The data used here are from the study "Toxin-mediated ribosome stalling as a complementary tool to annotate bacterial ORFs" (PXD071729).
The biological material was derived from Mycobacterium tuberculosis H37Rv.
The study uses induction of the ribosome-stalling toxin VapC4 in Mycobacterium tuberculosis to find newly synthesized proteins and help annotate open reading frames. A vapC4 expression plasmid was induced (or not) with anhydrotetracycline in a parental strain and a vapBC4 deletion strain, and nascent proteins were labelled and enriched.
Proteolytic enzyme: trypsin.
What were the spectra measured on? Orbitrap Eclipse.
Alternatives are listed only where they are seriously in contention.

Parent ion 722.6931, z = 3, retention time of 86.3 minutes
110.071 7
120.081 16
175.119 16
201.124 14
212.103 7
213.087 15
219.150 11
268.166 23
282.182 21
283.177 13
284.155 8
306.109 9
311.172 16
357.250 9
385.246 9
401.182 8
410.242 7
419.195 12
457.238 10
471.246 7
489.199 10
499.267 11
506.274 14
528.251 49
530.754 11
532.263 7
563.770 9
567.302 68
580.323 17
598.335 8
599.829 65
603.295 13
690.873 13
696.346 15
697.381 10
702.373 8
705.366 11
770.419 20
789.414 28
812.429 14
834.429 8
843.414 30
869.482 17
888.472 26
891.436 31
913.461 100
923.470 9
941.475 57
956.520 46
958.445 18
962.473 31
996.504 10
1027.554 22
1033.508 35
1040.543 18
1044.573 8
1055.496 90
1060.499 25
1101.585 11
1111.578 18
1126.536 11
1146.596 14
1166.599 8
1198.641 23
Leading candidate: FIHTVVDEVAPDFEPAHSR
Confidence: 0.99
Chemical formula: C98H144N26O30; Error: +1.5 ppm; Bonds covered: 11 of 18; Source protein: Uncharacterized protein Rv2568c (Rv2568c, P9WL95); Residues: 320-338; Protein's organism: Mycobacterium tuberculosis; Observed mass: 2165.057 Da; Stretches of unproven order: F1-T4, V6-D7, P15-S18
Assigned peaks:
- 175.12: y1
- 567.30: y5
- 284.16: y5(2+)
- 696.35: y6
- 843.41: y7
- 958.45: y8
- 1055.50: y9
- 528.25: y9(2+)
- 1126.54: y10
- 563.77: y10(2+)
- 499.27: b4
- 598.34: b5
- 812.43: b7
- 941.48: b8
- 471.25: b8(2+)
- 1040.54: b9
- 1111.58: b10
- 580.32: b5-H2O
- 923.47: b8-H2O
- 268.17: internal-VAP
- 489.20: internal-PDFE
- 110.07: immonium H
- 120.08: immonium F
Apparently also in the isolation window: VTVIAAGFDVSGPGR (2+, m/z 723.39): b2 201.12, y9 891.44, y10 962.47, y11 1033.51, y12 1146.60